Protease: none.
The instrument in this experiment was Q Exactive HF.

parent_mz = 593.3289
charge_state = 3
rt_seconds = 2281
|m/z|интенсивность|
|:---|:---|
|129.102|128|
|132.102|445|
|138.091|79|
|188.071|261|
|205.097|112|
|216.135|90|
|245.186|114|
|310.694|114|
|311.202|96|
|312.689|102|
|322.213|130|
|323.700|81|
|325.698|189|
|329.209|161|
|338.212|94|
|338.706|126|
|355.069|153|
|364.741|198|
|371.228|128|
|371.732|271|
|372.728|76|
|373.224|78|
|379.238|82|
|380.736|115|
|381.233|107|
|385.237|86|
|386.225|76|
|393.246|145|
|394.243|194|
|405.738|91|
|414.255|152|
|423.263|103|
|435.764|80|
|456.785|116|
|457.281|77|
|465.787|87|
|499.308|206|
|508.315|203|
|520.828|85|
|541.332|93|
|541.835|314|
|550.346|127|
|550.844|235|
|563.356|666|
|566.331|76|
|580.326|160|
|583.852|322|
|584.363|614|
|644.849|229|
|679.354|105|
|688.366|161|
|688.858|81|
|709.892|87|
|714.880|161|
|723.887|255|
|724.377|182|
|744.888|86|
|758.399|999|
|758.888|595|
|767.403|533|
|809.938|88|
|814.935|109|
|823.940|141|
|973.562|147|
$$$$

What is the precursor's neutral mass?
1776.965 Da; that is (m/z − 1.00728) times 3.

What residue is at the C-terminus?
Leucine or isoleucine (L/I)

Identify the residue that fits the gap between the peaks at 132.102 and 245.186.
Observed 113.084, residue mass 113.084, matched to leucine or isoleucine (L/I).

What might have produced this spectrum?
SKITHRIHWESASLL
Certainty: 99%

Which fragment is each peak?
y1 at 132.102, y2 at 245.186, b2 at 216.135, b8 at 973.562, b9²⁺ at 580.326, b10²⁺ at 644.849, b11²⁺ at 688.366, b12²⁺ at 723.887, b13²⁺ at 767.403, b14²⁺ at 823.940, y4-H2O at 385.237, b3-H2O at 311.202, b11-H2O²⁺ at 679.354, b12-H2O²⁺ at 714.880, b13-H2O²⁺ at 758.399, b13-NH3²⁺ at 758.888, b14-H2O²⁺ at 814.935